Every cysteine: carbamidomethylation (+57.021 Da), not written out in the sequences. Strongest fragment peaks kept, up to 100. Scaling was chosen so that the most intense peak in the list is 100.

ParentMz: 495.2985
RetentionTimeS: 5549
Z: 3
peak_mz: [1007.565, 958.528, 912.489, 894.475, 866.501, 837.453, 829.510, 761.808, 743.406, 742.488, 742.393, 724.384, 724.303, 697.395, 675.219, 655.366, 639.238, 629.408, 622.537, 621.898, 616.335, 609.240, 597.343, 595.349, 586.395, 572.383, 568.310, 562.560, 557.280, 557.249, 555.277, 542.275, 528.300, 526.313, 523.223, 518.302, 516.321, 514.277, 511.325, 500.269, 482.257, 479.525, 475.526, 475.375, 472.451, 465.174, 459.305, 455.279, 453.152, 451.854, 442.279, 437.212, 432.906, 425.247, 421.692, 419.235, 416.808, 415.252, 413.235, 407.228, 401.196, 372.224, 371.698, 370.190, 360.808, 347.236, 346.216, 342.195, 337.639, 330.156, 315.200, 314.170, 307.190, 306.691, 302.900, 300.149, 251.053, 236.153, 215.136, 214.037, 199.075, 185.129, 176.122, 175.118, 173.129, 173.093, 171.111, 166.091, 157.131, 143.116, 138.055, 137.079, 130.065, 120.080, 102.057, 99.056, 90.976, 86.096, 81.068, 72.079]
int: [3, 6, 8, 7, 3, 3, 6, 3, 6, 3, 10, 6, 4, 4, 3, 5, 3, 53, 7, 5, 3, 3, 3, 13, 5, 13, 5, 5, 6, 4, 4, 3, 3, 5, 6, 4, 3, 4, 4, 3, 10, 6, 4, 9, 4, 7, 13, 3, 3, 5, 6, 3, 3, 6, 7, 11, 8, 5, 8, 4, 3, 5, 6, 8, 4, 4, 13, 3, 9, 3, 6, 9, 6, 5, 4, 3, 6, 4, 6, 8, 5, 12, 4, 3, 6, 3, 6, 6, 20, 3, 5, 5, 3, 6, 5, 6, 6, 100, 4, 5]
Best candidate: IAEVLESLGLIK[Carbamyl]R (90%)
Mods: carbamylation on K12
Elemental formula: C66H118N18O20
Calculated mass: 1482.8770 Da
Intensity explained: 48%
Bonds covered: 11 of 12
Taxon: Haloferax mediterranei
Measured neutral mass: 1482.874 Da
What each peak is:
V immonium: 72.079
L/I immonium: 86.096
int(LG-CO): 143.116
a2: 157.131
int(LG): 171.111
y1: 175.118
b2: 185.129
y5-NH3^2: 306.691
b3: 314.170
y5^2: 315.200
y2: 346.216
b4: 413.235
y3-NH3: 442.279
y3: 459.305
b5: 526.313
y4: 572.383
y5: 629.408
b6: 655.366
b7-H2O: 724.384
b7: 742.393
y6: 742.488
y7: 829.510
b8-H2O: 837.453
b9-H2O: 894.475
b9: 912.489
b10-H2O: 1007.565

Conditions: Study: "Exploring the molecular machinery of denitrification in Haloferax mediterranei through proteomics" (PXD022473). Sampled organism(s): Haloferax mediterranei ATCC 33500. Experimental condition: strain: R-4 (ATCC 33500); material: membrane fraction (detergent micelles); genotype: wild type; treatment: anaerobic with 50 mM nitrate (denitrifying); time: 6 days anaerobic incubation; medium: 20% salt water with 0.5% yeast extract; extract: Triton X-100 solubilised membrane proteins; method: reversed-phase peptide LC, positive ESI QTOF, Auto MS/MS. Proteins were cut into peptides with trypsin. The peptide ions were fragmented by CID.